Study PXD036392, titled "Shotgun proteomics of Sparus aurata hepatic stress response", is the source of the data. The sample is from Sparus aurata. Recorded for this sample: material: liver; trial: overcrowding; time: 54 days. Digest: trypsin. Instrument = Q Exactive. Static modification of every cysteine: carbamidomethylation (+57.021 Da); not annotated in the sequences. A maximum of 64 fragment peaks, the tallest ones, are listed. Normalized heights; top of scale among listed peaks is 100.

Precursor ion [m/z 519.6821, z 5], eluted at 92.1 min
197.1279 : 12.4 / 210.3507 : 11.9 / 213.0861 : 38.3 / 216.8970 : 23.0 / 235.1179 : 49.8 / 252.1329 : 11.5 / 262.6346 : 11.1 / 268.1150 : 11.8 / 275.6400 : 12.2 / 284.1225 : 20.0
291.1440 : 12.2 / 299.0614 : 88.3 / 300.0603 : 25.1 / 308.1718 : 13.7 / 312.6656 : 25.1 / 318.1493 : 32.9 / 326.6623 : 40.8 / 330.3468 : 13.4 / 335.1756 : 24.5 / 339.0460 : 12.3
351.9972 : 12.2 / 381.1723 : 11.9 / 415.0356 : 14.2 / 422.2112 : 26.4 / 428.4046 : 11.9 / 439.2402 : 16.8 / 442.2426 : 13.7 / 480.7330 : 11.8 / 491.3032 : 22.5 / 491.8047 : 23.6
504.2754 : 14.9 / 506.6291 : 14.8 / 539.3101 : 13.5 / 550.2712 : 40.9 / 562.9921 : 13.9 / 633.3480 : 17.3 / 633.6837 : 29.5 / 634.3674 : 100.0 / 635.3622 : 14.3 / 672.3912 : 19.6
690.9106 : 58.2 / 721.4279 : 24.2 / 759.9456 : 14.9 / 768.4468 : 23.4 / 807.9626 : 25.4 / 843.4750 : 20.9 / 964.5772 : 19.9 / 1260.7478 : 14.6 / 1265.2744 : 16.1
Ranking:
#1 AVHNQFPDAPHISQAPVLMLRPR: near certain
Formula: C116H184N36O30S | Matched intensity: 43% | Bonds covered: 11 of 22 | Source protein: malate synthase (ugl, A0A671VCU3) | Protein positions: 177-199 | Stretches of unproven order: A1-H3, P7-D8, S13-A15, P16-L18, M19-R23
Fragment matches:
275.6400 → b5^2
284.1225 → PDA internal
308.1718 → b3
381.1723 → PDAP internal
422.2112 → b4
491.3032 → y8^2
491.8047 → y8^2 13C
506.6291 → y13^3
550.2712 → b5
633.3480 → y17^3
633.6837 → y17^3 13C
634.3674 → y11^2
672.3912 → y5
690.9106 → y12^2
768.4468 → y6-17
807.9626 → y14^2
843.4750 → y15^2
964.5772 → y8-17